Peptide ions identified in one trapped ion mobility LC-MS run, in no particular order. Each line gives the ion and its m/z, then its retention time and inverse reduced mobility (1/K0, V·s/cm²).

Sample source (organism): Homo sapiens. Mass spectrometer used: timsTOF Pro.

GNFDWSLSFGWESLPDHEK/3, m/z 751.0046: 87.5 min, 1/K0 0.920
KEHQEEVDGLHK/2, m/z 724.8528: 4.9 min, 1/K0 0.975
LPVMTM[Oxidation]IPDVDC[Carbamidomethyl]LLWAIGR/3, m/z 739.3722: 108.1 min, 1/K0 0.975
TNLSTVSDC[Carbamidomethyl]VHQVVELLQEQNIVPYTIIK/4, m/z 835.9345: 107.3 min, 1/K0 1.035
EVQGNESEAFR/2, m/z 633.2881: 26.2 min, 1/K0 0.952
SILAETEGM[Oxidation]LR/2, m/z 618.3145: 49.7 min, 1/K0 0.940
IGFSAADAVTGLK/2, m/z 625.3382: 61.7 min, 1/K0 0.963
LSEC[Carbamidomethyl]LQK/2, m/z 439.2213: 21.2 min, 1/K0 0.788
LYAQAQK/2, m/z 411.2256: 9.2 min, 1/K0 0.771
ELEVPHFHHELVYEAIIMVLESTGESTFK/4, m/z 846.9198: 106.4 min, 1/K0 1.082
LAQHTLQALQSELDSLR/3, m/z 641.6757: 73.5 min, 1/K0 0.875
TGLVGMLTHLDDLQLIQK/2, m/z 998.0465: 93.0 min, 1/K0 1.251
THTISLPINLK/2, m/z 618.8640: 55.0 min, 1/K0 0.938
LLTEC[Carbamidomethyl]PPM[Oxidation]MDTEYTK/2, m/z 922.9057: 52.0 min, 1/K0 1.136
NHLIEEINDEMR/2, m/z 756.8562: 50.1 min, 1/K0 1.030
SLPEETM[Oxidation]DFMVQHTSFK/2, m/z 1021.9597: 61.1 min, 1/K0 1.237
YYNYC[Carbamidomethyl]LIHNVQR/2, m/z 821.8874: 43.1 min, 1/K0 1.106
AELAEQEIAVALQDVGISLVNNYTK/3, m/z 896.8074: 109.4 min, 1/K0 1.134
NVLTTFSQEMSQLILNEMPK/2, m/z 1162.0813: 112.5 min, 1/K0 1.272
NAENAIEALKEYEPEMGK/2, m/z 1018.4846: 66.0 min, 1/K0 1.234
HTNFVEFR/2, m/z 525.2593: 32.8 min, 1/K0 0.887
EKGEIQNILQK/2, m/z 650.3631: 36.0 min, 1/K0 0.958
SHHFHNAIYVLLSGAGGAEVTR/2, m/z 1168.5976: 58.2 min, 1/K0 1.280
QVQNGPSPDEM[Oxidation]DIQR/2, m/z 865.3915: 29.4 min, 1/K0 1.065
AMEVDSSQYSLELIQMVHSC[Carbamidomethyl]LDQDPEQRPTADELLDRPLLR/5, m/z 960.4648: 98.0 min, 1/K0 1.121
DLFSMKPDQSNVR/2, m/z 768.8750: 48.8 min, 1/K0 1.060
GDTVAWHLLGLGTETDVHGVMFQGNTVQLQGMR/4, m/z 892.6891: 88.8 min, 1/K0 1.104
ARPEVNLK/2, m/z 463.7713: 18.6 min, 1/K0 0.838
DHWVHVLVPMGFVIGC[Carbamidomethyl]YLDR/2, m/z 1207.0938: 98.4 min, 1/K0 1.326
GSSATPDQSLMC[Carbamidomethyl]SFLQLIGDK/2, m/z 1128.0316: 106.8 min, 1/K0 1.238
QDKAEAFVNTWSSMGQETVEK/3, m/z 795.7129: 63.5 min, 1/K0 0.947
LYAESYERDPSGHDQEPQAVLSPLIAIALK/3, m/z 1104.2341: 89.2 min, 1/K0 1.164
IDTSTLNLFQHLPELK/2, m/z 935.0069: 85.4 min, 1/K0 1.253
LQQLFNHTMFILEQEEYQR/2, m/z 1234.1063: 78.1 min, 1/K0 1.320
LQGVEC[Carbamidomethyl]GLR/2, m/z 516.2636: 32.6 min, 1/K0 0.853
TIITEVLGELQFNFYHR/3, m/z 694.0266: 106.0 min, 1/K0 0.935
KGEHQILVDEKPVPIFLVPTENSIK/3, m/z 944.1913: 69.4 min, 1/K0 1.046
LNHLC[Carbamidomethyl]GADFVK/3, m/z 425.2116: 37.2 min, 1/K0 0.801
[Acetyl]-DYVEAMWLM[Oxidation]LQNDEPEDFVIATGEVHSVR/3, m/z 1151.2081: 95.4 min, 1/K0 1.280
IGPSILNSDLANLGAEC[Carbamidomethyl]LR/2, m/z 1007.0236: 85.0 min, 1/K0 1.185